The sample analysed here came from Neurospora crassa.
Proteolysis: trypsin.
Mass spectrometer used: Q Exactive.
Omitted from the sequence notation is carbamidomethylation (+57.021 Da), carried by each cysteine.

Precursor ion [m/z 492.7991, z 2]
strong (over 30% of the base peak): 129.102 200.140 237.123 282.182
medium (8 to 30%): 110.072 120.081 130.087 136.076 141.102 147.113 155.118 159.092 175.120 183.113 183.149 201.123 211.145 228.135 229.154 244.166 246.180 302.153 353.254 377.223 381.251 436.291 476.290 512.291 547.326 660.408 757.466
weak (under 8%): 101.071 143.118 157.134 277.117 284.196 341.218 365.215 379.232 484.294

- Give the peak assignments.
  y(1)	147.113
y(2)	246.180
y(3)	377.223
y(4)	476.290
y(5)	547.326
y(6)	660.408
y(7)	757.466
y(7)^2	379.232
b(2)	228.135
y(1)-H2O	129.102
y(1)-NH3	130.087
y(2)-NH3	229.154
a(2)	200.140
precursor-NH3^2	484.294
PLA internal	282.182
LAV internal	284.196
AVM internal	302.153
PLAV internal	381.251
PLAVM internal	512.291

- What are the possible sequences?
  NIPLAVMVK (high)